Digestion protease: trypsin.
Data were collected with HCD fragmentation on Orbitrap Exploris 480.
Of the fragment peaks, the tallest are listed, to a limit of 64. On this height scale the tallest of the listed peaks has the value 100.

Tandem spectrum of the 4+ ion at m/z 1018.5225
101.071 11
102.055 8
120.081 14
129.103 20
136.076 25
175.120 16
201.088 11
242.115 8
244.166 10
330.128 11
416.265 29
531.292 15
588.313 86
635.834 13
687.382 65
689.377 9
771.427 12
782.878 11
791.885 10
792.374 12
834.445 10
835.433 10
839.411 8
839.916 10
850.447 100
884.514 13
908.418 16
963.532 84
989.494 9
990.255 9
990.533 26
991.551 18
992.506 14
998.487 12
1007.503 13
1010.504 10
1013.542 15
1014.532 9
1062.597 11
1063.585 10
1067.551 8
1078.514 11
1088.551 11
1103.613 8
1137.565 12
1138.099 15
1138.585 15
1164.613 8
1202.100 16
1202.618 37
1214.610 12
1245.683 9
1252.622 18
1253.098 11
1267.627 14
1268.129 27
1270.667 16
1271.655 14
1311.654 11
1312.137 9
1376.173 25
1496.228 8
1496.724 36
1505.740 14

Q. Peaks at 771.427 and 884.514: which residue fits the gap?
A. For a gap of 113.087, the match is leucine or isoleucine (L/I), with residue mass 113.084.

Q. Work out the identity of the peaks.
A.
  101.071 Q immonium
  102.055 E immonium
  136.076 Y immonium
  175.120 y1
  201.088 b2
  330.128 b3
  416.265 y4
  531.292 y5
  588.313 y6
  635.834 b11++
  687.382 y7
  771.427 b7
  850.447 y8
  884.514 b8
  963.532 y9
  1013.542 b9
  1062.597 y10
  1138.585 y30+++
  1202.100 b20++
  1267.627 b21++
  1268.129 b21++ isotope
  1270.667 b11
  1496.228 b26-H2O++
  1496.724 b26-NH3++

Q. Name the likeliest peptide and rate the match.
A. AEEISKIIEEQIQSYEQRVEMSETGTVLYVGDGIAR
Posterior probability: 99%

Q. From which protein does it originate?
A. ATP synthase subunit alpha (atpA, Q72E02, Nitratidesulfovibrio vulgaris), residues 5 to 40.

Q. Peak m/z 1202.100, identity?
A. What appears at m/z 1202.100 is b20++, namely the first 20 residues (AEEISKIIEEQIQSYEQRVE), charge 2+.

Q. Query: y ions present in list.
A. y1, y4, y5, y6, y7, y8, y9, y10 and y30.